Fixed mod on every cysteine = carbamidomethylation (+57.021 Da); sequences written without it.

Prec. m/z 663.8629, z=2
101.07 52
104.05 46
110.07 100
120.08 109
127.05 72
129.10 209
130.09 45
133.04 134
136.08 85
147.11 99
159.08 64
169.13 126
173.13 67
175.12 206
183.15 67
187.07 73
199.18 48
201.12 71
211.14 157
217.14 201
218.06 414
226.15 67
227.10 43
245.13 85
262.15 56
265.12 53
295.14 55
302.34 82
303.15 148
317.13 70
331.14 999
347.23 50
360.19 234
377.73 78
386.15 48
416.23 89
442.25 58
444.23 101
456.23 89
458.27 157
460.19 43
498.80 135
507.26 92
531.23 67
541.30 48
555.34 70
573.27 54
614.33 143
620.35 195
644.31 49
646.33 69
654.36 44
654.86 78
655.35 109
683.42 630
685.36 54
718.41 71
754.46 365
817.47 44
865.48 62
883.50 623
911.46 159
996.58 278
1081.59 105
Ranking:
#1 CGLIEAPKPVSR (confidence 99%)
Modified residues: only the fixed ones | Elemental formula: C57H99N17O17S | Calculated monoisotopic mass: 1325.7126 Da | Matched intensity: 58% | Backbone bonds with an ion: 8 of 11 | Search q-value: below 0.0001 | Measured neutral mass: 1325.711 Da
What each peak is: {"b3": 331.14, "y6": 683.42, "y8": 883.50, "b2": 218.06, "y7": 754.46, "y9": 996.58, "y1": 175.12, "y4": 458.27, "a3": 303.15, "y9(2+)": 498.80, "a1": 133.04, "prec-NH3(2+)": 655.35, "b4": 444.23, "a4": 416.23, "y7(2+)": 377.73, "prec-H2O(2+)": 654.86, "y10(2+)": 555.34, "internal PK": 226.15, "y8-H2O": 865.48, "y8(2+)": 442.25, "y2": 262.15, "b5": 573.27, "b6": 644.31}

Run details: Origin (species): Giardia duodenalis assemblage B. Proteins were cut into peptides with trypsin. Instrument: Q Exactive HF, HCD.